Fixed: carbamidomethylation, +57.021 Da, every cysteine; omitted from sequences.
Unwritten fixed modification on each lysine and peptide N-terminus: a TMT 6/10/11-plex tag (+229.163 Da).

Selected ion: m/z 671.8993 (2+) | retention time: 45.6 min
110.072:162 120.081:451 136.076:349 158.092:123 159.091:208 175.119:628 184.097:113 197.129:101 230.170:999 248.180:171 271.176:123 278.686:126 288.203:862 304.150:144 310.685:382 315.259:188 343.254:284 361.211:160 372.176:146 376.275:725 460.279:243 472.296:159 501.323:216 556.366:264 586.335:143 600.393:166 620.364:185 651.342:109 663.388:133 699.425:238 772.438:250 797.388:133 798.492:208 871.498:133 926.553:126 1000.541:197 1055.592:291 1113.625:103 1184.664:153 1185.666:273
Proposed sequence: IQ[Deamidated]NIVQELR [near certain, 99%]
Modified residues: deamidation on Q2
Mass error: +1.6 ppm
Share of listed intensity explained: 48%
Bonds covered: 8 of 8
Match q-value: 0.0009
Protein: Transcription termination/antitermination protein NusA (nusA, A0A6P1ZGN3)
Species: Oceanidesulfovibrio marinus
Stretches of unproven order: none
Ions assigned:
230.170 → tag ion
288.203 → y2
175.119 → y1
1055.592 → b7
343.254 → b1
699.425 → b4
798.492 → b5
1000.541 → y8
315.259 → a1
472.296 → b2
586.335 → b3
663.388 → parent-17^2
871.498 → y7
926.553 → b6
158.092 → y1-17
271.176 → y2-17

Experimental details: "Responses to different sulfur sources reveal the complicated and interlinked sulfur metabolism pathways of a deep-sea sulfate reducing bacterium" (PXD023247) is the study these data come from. The material is from Oceanidesulfovibrio marinus. Recorded for this sample: run type: fraction series; strain: CS1; material: cells. Digestion enzyme: trypsin. The peptide ions were fragmented by HCD; the mass spectrometer was Q Exactive Plus.